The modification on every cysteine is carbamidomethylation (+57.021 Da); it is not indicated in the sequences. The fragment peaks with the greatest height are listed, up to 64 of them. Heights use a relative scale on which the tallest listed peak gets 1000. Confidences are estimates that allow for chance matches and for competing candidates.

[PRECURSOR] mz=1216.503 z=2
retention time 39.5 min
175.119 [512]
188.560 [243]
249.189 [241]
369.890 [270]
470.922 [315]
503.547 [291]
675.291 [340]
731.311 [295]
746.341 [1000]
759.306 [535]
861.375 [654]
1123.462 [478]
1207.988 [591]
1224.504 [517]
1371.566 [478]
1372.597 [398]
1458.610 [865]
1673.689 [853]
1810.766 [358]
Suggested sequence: SYNQEHSQSFTFDDAQQEDR, highly likely
Intensity explained: 77% | Bond coverage: 9 of 19 | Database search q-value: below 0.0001 | Protein match: Chaperone Ric-8A (RIC8A, Q9NPQ8) | Residues: 24-43 | Precursor neutral mass: 2430.991 Da | Stretches of unproven order: S1-E5, S7-Q8, F12-D13, A15-D19
Peaks accounted for: y1 175.119, y6 746.341, y7 861.375, y9 1123.462, y10 1224.504, y11 1371.566, y12 1458.610, y14 1673.689, y15 1810.766, b6 759.306, a6 731.311, precursor-NH3++ 1207.988

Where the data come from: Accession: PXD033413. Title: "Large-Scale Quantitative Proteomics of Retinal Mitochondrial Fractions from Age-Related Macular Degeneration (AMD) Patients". The sample derives from Homo sapiens. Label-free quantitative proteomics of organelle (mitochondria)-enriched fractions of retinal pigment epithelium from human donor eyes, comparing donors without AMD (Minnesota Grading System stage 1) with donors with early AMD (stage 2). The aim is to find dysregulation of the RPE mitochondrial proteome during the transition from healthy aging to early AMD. RPE pellets freeze/thawed, differential centrifugation to organelle-enriched fraction; surfactant cocktail extraction, precipitation, on-pellet tryptic digestion; nano-LC (65 cm C18, 180 min) Orbitrap Fusion Lumos DDA, HCD, 240k MS1 (IonStar label-free). Conditions of this sample: material: retinal pigment epithelium, organelle-enriched fraction; clinical group: early AMD (Minnesota Grading System stage 2). Protease: trypsin. Data acquired on Orbitrap Fusion Lumos.